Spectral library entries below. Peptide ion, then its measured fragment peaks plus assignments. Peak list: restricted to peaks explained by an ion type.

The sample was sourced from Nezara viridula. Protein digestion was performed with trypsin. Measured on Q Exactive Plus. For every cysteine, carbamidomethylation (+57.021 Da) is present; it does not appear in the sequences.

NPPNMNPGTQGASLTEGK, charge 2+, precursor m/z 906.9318
184.108 25 a2+
186.123 3 y2-H2O+
204.135 16 y2+
212.103 20 b2+
309.155 7 b3+
315.167 6 y3-H2O+
333.178 8 y3+
343.144 5 int PNM
406.171 8 b4-NH3+
434.226 14 y4+
440.196 6 int PPNM
457.187 8 int PNMN
537.212 13 b5-NH3+
547.308 5 y5+
554.241 22 b5+
573.296 6 y12++
634.339 12 y6+
651.254 17 b6-NH3+
668.283 12 b6+
762.401 14 y8+
801.381 17 y16++
840.900 5 y17-H2O++
841.400 9 y17-NH3++
849.910 100 y17++
897.923 7 precursor-H2O++
898.414 19 precursor-NH3++
991.504 3 y10+
1048.529 6 y11+
1127.571 7 y12-H2O+
1145.583 88 y12+
1259.624 20 y13+
1390.664 8 y14+
1504.703 3 y15+
1601.767 32 y16+
P(correct): 99%

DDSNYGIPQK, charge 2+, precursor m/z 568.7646
84.081 3 imm(K-NH3)
86.097 6 imm(L/I)
88.040 10 a1+
129.102 5 y1-H2O+
130.086 3 y1-NH3+
136.076 8 imm(Y)
147.113 9 y1+
198.123 3 int PQ-CO
202.082 7 int SN
203.066 14 a2+
226.118 22 int PQ
231.061 22 b2+
258.144 5 y2-NH3+
275.171 4 y2+
300.082 5 b3-H2O+
318.094 3 b3+
354.213 5 y3-H2O+
372.223 100 y3+
414.123 5 b4-H2O+
432.135 4 b4+
485.306 3 y4+
542.329 17 y5+
595.201 4 b5+
635.193 5 b6-NH3+
705.391 11 y6+
748.279 3 b7-NH3+
819.434 6 y7+
906.469 5 y8+
P(correct): 99%

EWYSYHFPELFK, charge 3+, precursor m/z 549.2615
120.081 27 imm(F)
129.102 15 y1-H2O+
130.086 13 y1-NH3+
136.075 100 imm(Y)
147.112 14 y1+
159.091 5 imm(W)
223.107 10 int YS-CO
251.103 4 int YS
288.134 10 a2+
294.182 15 y2+
298.118 17 b2-H2O+
301.129 5 int YH
370.151 4 int SYH-H2O
388.159 18 int SYH
407.264 4 y3+
459.247 29 y7++
535.231 4 int SYHF
540.779 12 y8++
584.296 32 y9++
633.358 29 y5+
665.823 27 y10++
666.326 28 y10++ isotope
780.426 23 y6+
917.484 10 y7+
P(correct): 99%

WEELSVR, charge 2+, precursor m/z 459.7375
72.081 8 imm(V)
84.045 5 imm(E-H2O)
86.097 26 imm(L/I)
102.055 6 imm(E)
159.091 85 imm(W)
175.118 24 y1+
274.186 8 y2+
288.133 17 a2+
316.129 18 b2+
344.193 5 y3-NH3+
361.218 36 y3+
451.223 25 precursor-NH3++
474.302 42 y4+
585.335 16 y5-H2O+
603.344 100 y5+
714.377 23 y6-H2O+
732.387 69 y6+
P(correct): 99%

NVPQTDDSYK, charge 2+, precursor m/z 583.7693
84.081 13 imm(K-NH3)
129.102 18 y1-H2O+
136.076 3 imm(Y)
147.113 15 y1+
186.124 100 a2+
214.119 18 b2+
226.119 13 int PQ
468.211 12 y8-H2O++
468.701 14 y8-NH3++
477.214 99 y8++
512.236 5 y4+
557.218 5 int PQTDD
627.255 4 y5+
728.311 21 y6+
838.362 5 y7-H2O+
856.367 6 y7+
953.419 78 y8+
P(correct): 99%